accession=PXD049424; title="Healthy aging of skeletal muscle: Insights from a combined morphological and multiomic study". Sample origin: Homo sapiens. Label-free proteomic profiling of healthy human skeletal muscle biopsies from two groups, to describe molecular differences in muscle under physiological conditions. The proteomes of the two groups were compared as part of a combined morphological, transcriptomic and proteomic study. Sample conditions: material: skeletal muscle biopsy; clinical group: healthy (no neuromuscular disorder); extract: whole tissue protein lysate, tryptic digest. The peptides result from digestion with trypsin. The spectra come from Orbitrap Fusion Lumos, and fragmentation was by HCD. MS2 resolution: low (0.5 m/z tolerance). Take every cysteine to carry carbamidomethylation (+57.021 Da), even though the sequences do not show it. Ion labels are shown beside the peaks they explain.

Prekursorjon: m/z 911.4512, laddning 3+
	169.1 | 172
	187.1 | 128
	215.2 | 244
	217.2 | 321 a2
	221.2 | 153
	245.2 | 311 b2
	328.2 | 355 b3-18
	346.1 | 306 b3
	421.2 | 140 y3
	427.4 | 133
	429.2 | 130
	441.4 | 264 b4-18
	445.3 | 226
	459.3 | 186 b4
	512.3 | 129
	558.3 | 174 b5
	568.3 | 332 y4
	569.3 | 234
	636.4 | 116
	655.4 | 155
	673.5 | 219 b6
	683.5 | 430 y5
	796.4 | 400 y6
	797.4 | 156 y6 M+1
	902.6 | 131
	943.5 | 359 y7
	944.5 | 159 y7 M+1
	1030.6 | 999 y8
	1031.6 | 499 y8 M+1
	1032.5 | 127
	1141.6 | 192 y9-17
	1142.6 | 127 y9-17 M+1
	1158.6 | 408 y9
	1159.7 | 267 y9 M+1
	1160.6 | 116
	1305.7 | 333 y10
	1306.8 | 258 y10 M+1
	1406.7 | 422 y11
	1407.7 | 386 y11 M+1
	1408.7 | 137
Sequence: IMTLVDPNGQGTVTFQSFIDFMTR[+14.0157]
Confidence: highly likely
Elemental formula: C122H190N30O37S2
Calculated monoisotopic mass: 2731.3350 Da
Mass error: -1.2 ppm
Intensity explained: 77%
Bonds covered: 14 of 23
Taxon: Homo sapiens
Measured neutral mass: 2731.332 Da
Residues whose order the peaks leave open: I1-M2, P7-V13, M22-R24